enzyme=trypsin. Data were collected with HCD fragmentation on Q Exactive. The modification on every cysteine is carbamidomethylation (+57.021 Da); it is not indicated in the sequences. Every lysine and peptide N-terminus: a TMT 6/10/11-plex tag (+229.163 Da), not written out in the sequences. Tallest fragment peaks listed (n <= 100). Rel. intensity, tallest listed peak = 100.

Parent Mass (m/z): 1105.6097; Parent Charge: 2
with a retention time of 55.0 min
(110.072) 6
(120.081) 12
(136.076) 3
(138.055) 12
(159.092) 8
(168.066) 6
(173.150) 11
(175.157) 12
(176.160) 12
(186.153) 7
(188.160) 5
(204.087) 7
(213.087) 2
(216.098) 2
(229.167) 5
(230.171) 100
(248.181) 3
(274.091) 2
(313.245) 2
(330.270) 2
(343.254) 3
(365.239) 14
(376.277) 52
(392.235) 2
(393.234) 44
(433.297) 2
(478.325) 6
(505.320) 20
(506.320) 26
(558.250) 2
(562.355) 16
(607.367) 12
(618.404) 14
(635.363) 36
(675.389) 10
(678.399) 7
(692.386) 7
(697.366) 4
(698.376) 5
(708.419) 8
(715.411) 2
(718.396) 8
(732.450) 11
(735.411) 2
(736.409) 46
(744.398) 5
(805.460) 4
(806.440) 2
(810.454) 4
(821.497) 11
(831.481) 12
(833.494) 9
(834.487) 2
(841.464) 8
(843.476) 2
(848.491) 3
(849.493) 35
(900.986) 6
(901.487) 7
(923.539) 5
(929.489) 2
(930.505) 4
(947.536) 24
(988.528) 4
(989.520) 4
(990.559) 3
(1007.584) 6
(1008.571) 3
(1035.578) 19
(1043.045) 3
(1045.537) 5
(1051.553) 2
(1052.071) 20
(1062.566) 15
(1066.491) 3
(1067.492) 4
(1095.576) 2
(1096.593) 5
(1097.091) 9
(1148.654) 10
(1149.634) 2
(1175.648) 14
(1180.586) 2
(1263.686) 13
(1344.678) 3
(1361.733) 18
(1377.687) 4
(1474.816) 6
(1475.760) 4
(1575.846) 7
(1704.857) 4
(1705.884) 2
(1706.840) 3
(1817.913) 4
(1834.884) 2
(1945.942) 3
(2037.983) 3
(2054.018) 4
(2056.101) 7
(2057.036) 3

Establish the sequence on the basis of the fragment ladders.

The precursor's neutral mass is 2209.205 Da, given m/z 1105.6097 and charge 2+.

Series: y; read from: C-terminus; start: water plus a proton (19.018):
y1 376.277: +357.259 = K(+229.16)
y2 505.320: +129.043 = E
y3 618.404: +113.084 = L/I
y4 732.450: +114.046 = N
y5 833.494: +101.044 = T
y6 947.536: +114.042 = N
y7 1062.566: +115.030 = D
y8 1175.648: +113.082 = L/I
y9 1361.733: +186.085 = W
y10 1474.816: +113.083 = L/I
y11 1575.846: +101.030 = T
Last y -> MH+ (whole peptide): 634.37 = an unresolved gap

From a start of one proton (1.007), the b ions read from the N-terminal end:
b1 393.234: +392.227 = Y with the terminal +229.16
b2 506.320: +113.086 = L/I
b3 635.363: +129.043 = E
b4 736.409: +101.046 = T
b5 849.493: +113.084 = L/I
b6 1035.578: +186.085 = W
b7 1148.654: +113.076 = L/I
b8 1263.686: +115.032 = D

This spectrum was matched to YLETLWLDNTNLEK, which has a computed mass of 2209.204 Da. Telling L from I takes more than these masses.

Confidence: 99%
Peak labels: 230.171 (cleaved tag), 376.277 (y1), 736.409 (b4), 393.234 (b1), 635.363 (b3), 849.493 (b5), 506.320 (b2), 947.536 (y6), 505.320 (y2), 1035.578 (b6), 1361.733 (y9), 1062.566 (y7), 1175.648 (y8), 365.239 (a1), 618.404 (y3), 1263.686 (b8), 831.481 (b5-18), 607.367 (a3), 732.450 (y4), 821.497 (a5), 1148.654 (b7), 1097.091 (precursor-17(2+)), 833.494 (y5), 718.396 (b4-18), 159.092 (immonium W), 708.419 (a4), 901.487 (y13-17(2+) iso1), 1575.846 (y11), 1007.584 (a6), 478.325 (a2), 1474.816 (y10), 900.986 (y13-17(2+)), 1045.537 (y7-17), 930.505 (y6-17), 1817.913 (b13-17), 136.076 (immonium Y), 216.098 (internal-NT)